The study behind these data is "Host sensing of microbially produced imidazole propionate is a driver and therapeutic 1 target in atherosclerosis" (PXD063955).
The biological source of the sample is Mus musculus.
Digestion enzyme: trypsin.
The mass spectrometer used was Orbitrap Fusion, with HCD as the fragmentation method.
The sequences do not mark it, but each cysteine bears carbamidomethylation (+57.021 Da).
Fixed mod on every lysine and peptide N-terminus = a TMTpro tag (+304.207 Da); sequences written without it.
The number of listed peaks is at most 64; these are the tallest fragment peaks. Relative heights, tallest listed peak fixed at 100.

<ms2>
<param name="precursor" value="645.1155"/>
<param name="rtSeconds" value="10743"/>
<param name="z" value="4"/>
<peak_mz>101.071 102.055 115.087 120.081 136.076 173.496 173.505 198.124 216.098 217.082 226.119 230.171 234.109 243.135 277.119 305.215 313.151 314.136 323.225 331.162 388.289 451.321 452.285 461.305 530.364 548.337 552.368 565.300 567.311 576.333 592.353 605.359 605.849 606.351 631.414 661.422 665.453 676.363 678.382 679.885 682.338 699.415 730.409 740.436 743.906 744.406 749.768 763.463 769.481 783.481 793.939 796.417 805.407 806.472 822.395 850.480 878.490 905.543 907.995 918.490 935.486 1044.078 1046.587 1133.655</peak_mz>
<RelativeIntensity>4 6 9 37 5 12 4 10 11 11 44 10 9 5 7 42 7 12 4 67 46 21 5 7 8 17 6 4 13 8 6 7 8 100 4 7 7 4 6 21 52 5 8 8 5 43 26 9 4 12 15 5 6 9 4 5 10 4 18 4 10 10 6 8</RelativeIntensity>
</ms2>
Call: FDDPKFEVIDKPQS
Confidence in the match: very high, 99%
PTMs: only the fixed ones
Molecular formula: C100[13C]21H188N20[15N]6O34
Theoretical neutral mass: 2576.4308 Da
Error: +0.8 ppm
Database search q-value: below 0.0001
From protein: ATP synthase peripheral stalk subunit F6, mitochondrial (Atp5pf, P97450)
Species: Mus musculus
Precursor neutral mass: 2576.433 Da
Identified fragments: y2+ = 234.11 | y3+ = 331.16 | y4+ = 763.46 | y5+ = 878.49 | b1+ = 452.29 | b2+ = 567.31 | b3+ = 682.34 | b5++ = 606.35 | b6++ = 679.89 | b7++ = 744.41 | b8++ = 793.94 | b9++ = 850.48 | b10++ = 908.00 | b11+++ = 749.77 | y2-H2O+ = 216.10 | y2-NH3+ = 217.08 | y3-H2O+ = 313.15 | y3-NH3+ = 314.14 | PQ-CO internal = 198.12 | PQ internal = 226.12 | FE internal = 277.12 | PK internal = 530.36 | DK internal = 548.34 | IDK internal = 661.42 | PKFE internal = 806.47 | PKFEV internal = 905.54 | imm Q = 101.07 | imm E = 102.06 | imm F = 120.08 | cleaved tag = 305.22